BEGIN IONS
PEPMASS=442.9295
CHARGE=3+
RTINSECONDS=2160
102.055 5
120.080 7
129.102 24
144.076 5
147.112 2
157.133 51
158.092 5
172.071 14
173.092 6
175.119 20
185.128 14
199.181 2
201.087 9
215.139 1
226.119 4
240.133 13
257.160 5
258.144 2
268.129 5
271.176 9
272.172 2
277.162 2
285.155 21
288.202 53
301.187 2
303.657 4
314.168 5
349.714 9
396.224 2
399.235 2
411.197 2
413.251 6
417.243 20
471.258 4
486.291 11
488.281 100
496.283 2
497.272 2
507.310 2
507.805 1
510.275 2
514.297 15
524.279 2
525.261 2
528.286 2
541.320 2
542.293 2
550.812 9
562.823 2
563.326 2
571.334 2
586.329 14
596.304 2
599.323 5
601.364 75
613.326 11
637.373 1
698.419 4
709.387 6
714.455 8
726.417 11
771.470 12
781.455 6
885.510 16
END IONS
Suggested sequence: AIEKNGLIAELR, probability 0.99
Share of listed intensity explained: 78%
Backbone bonds with an ion: 10 of 11
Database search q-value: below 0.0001
Peak identities:
| m/z | ion |
|---|---|
| 102.055 | E immonium |
| 144.076 | internal NG-CO |
| 157.133 | a2 |
| 158.092 | y1-NH3 |
| 172.071 | internal NG |
| 173.092 | internal AE-CO |
| 175.119 | y1 |
| 185.128 | b2 |
| 201.087 | internal AE |
| 240.133 | internal EK-H2O |
| 258.144 | internal EK |
| 271.176 | y2-NH3 |
| 285.155 | internal NGL |
| 288.202 | y2 |
| 301.187 | y5++ |
| 314.168 | b3 |
| 399.235 | y3-H2O |
| 413.251 | internal KNGL |
| 417.243 | y3 |
| 471.258 | y4-NH3 |
| 488.281 | y4 |
| 507.310 | y9++ |
| 562.823 | y10-H2O++ |
| 563.326 | y10-H2O++ 13C |
| 596.304 | b6-NH3 |
| 601.364 | y5 |
| 613.326 | b6 |
| 698.419 | a7 |
| 709.387 | b7-NH3 |
| 714.455 | y6 |
| 726.417 | b7 |
| 771.470 | y7 |
| 885.510 | y8 |

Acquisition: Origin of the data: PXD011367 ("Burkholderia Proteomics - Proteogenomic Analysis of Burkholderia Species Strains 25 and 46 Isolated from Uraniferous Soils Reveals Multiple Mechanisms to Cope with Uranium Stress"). The sample was sourced from Burkholderia sp. H5.7(2011). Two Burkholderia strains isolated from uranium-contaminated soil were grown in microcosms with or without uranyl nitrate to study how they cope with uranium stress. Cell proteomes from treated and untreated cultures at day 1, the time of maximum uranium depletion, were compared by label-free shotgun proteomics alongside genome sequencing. Conditions of this sample: strain: SRS-46; genome: SAMN08567954; material: cells; treatment: untreated (no uranium); dose: 0 µM uranium; time: 1 day; medium: 4 M medium with 0.04% yeast extract. The digestion used trypsin. Mass spectrometer: Q Exactive.